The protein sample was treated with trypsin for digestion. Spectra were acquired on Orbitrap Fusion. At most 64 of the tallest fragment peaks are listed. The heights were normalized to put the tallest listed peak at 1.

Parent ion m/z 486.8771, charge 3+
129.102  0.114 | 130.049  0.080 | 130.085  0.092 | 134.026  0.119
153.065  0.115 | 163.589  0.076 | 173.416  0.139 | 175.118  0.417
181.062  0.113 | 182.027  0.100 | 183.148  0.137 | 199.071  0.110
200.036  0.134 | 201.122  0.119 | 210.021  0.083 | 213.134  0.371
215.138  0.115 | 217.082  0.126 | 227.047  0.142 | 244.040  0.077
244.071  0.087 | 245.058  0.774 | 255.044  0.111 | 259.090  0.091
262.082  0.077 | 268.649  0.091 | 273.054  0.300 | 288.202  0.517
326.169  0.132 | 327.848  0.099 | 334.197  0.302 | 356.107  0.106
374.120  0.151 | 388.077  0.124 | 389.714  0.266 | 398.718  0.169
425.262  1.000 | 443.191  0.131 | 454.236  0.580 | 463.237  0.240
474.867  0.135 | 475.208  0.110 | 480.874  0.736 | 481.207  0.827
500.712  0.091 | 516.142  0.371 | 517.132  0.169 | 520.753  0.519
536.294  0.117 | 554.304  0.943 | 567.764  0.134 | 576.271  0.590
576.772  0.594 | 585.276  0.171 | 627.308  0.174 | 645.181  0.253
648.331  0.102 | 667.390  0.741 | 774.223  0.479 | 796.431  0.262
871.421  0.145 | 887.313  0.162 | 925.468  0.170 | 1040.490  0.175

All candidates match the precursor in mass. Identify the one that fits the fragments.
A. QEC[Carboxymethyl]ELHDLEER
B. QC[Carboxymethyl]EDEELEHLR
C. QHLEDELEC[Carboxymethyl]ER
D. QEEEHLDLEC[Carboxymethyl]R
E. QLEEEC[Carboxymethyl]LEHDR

The answer is QC[Carboxymethyl]EDEELEHLR, option B. Matched b and y ions per candidate: 3 for A, 14 for B, 1 for C, 1 for D and 1 for E.

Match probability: 99%
Assignments: {"175.118": "y1 +R", "288.202": "y2 +L", "425.262": "y3 +H", "213.134": "y3++", "554.304": "y4 +E", "667.390": "y5 +L", "334.197": "y5++", "796.431": "y6 +E", "398.718": "y6++", "925.468": "y7 +E", "463.237": "y7++", "1040.490": "y8 +D", "520.753": "y8++", "585.276": "y9++ +E", "536.294": "y4-H2O", "268.649": "y4-H2O++", "389.714": "y6-H2O++", "454.236": "y7-H2O++", "576.271": "y9-H2O++", "273.054": "b2-NH3", "516.142": "b4-H2O", "645.181": "b5-H2O", "774.223": "b6-H2O", "887.313": "b7-H2O", "262.082": "a2", "480.874": "prec-H2O+++", "259.090": "internal EE", "356.107": "internal EDE-H2O", "374.120": "internal EDE", "481.207": "prec-H2O+++ iso1", "576.772": "y9-H2O++ iso1"}